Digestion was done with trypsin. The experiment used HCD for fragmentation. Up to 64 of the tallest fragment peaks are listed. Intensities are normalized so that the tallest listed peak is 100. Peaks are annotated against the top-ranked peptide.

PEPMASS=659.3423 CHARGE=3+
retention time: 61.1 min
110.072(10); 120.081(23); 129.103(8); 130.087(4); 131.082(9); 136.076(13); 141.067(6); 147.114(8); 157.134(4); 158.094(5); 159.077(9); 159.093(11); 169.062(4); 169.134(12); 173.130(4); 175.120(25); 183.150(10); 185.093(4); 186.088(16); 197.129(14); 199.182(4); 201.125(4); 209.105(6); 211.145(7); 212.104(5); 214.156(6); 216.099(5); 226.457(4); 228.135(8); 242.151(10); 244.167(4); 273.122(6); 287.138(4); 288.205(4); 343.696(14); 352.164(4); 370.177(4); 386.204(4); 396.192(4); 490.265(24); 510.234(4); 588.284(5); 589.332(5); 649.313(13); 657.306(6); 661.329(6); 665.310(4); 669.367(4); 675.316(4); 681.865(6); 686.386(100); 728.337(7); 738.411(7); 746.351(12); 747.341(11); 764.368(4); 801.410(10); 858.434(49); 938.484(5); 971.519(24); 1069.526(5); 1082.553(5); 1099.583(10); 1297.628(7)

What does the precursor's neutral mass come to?
A neutral mass of 1975.005 Da follows from (m/z − 1.00728) × 3.

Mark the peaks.
120.081 (immonium F), 131.082 (AS-CO internal), 141.067 (AS-H2O internal), 158.094 (a2), 159.077 (AS internal), 169.062 (b2-NH3), 169.134 (PV-CO internal), 173.130 (SI-CO internal), 175.120 (y1), 186.088 (b2), 197.129 (PV internal), 201.125 (SI internal), 214.156 (IQ-CO internal), 216.099 (NT internal), 242.151 (IQ internal), 273.122 (y2-NH3), 287.138 (b3), 343.696 (y6(2+)), 370.177 (b4-H2O), 386.204 (y3-NH3), 490.265 (y4), 588.284 (b6-H2O), 589.332 (y5), 669.367 (y6-NH3), 675.316 (b7-H2O), 686.386 (y6), 746.351 (b8-H2O), 747.341 (b8-NH3), 764.368 (b8), 801.410 (y7), 858.434 (y8), 971.519 (y9), 1082.553 (y10-NH3), 1099.583 (y10)

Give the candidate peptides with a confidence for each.
1. ANTTFASAIQIGDPVSIDR (confidence 0.99)

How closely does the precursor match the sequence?
Theoretical m/z = 659.3410, thus error = +2.0 ppm.

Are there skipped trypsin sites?
Count: 0.

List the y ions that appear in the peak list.
y1, y4, y5, y6, y7, y8, y9 and y10.